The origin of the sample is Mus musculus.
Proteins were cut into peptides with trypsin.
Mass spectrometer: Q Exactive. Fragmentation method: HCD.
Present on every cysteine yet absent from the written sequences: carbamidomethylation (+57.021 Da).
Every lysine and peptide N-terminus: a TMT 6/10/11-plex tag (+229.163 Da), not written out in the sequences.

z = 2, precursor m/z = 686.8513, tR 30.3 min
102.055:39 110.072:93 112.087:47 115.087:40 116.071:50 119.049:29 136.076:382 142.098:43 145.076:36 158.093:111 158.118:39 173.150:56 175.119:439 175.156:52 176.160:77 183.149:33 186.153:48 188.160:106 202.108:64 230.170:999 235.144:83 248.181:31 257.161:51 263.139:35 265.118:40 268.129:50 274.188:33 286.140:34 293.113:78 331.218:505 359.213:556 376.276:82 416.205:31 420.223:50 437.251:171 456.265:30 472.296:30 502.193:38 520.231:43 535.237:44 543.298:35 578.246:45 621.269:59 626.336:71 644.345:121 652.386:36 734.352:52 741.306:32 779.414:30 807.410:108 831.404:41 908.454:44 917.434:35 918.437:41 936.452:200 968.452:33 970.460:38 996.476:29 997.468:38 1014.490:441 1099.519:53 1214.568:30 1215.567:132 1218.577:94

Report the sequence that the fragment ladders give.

The precursor's neutral mass is 1371.688 Da, given m/z 686.8513 and charge 2+.

y ions: C-terminus first, starting mass water plus a proton (19.018):
y1 175.119: +156.101 = R
y2 274.188: +99.069 = V
y3 437.251: +163.063 = Y
y? 917.434: +480.183 = a stretch that the mass alone does not identify
y? 1014.490: +97.056 = P
From: last y ion; to: whole peptide (MH+); difference: 358.21 = E with the terminal +229.16

For the b series, read from the N-terminus and start from a proton (1.007):
b1 359.213: +358.206 = E with the terminal +229.16
b2 456.265: +97.052 = P
b3 543.298: +87.033 = S
b4 644.345: +101.047 = T
b5 807.410: +163.065 = Y
b6 936.452: +129.042 = E
b7 1099.519: +163.067 = Y
Delta mass, final b ion to full peptide (MH+ minus water): 255.17 = possibly R + V

The peptide that matches is EPSTYEYVR, with a calculated mass of 1371.687 Da.

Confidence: 0.99
Annotation: intact tag at 230.170 | b1 at 359.213 | a1 at 331.218 | y8 at 1014.490 | y1 at 175.119 | imm(Y) at 136.076 | b6 at 936.452 | y3 at 437.251 | b4 at 644.345 | y1-NH3 at 158.093 | b5 at 807.410 | internal YV-CO at 235.144 | internal YE at 293.113 | b4-H2O at 626.336 | b7 at 1099.519 | y2-NH3 at 257.161 | internal PST-H2O at 268.129 | y3-NH3 at 420.223 | imm(R-NH3) at 112.087 | internal PSTYE at 578.246 | a6 at 908.454 | b6-H2O at 918.437 | internal TY at 265.118 | imm(E) at 102.055 | y8-NH3 at 997.468 | y7 at 917.434 | internal YV at 263.139 | b3 at 543.298 | internal PST at 286.140 | y2 at 274.188 | internal PSTYEY at 741.306 | a5 at 779.414 | b2 at 456.265 | y8-H2O at 996.476